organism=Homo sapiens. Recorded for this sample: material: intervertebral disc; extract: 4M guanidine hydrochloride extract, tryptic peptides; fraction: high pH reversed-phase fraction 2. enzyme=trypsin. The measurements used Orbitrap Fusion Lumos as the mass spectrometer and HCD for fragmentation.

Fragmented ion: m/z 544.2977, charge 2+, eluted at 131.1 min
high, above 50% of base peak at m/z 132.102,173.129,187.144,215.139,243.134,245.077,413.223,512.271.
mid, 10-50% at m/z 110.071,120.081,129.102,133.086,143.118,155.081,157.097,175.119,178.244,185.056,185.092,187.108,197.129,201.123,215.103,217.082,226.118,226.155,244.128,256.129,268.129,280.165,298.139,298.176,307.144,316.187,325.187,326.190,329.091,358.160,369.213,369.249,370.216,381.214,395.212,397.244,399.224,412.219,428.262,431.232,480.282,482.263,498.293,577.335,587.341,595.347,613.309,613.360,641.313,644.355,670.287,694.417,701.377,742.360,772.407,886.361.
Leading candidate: TITPSLVDEL
Conf.: favoured, 70%
Observed mass: 1086.581 Da
Annotation: a2 at 187.144 | y2-H2O at 243.134 | b2 at 215.139 | y1 at 132.102 | PSLVD internal at 512.271 | b3-H2O at 298.176 | b6-H2O at 595.347 | PSLV internal at 397.244 | b3 at 316.187 | b2-H2O at 197.129 | ITPS internal at 399.224 | PSLVDE internal at 641.313 | y3-H2O at 358.160 | y7 at 772.407 | b6 at 613.360 | b7-H2O at 694.417 | b5-H2O at 482.263